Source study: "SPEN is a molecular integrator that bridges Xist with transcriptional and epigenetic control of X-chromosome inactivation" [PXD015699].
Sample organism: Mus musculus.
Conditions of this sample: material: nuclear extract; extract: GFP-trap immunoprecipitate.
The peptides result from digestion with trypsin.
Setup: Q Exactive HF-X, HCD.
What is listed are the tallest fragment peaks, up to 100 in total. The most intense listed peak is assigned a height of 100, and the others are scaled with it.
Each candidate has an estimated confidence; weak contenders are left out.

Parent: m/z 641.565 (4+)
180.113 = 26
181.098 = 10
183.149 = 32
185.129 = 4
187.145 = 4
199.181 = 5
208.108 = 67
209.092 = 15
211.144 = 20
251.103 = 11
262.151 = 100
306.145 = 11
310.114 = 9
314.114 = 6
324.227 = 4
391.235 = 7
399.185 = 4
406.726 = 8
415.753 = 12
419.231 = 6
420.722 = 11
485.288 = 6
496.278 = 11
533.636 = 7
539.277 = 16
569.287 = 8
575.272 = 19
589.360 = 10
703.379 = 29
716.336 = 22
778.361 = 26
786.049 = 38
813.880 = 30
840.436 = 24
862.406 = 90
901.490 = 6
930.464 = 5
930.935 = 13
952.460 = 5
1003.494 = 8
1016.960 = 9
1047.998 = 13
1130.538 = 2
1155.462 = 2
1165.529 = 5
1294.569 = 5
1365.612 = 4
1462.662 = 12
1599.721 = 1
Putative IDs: unidentified
Neutral mass: 2562.231 Da